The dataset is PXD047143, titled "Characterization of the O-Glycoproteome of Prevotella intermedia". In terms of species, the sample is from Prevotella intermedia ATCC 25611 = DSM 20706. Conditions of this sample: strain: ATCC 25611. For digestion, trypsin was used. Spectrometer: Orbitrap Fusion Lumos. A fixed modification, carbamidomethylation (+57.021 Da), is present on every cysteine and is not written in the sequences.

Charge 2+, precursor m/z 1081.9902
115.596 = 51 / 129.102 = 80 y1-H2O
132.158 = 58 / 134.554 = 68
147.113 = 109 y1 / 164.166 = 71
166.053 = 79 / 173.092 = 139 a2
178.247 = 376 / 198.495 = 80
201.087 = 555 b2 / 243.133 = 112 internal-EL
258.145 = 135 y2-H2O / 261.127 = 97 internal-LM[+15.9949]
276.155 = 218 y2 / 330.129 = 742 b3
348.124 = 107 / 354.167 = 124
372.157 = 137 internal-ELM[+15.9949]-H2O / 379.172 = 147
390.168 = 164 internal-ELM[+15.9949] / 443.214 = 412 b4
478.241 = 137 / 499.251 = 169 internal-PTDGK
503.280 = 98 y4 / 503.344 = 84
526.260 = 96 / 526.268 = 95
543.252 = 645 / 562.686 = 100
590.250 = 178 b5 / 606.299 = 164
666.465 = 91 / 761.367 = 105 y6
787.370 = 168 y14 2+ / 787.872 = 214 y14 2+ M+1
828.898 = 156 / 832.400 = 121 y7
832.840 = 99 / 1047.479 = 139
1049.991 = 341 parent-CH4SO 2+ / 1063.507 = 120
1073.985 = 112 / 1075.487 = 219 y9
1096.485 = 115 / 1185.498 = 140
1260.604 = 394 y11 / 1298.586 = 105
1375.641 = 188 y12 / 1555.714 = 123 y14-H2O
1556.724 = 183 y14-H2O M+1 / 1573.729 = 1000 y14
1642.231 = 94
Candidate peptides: {"AEELM[+15.9949]PTDGKENAEENIEK": "confident, 99%"}
Mass error: -1.2 ppm | Explained intensity: 64% | Backbone bonds with an ion: 12 of 18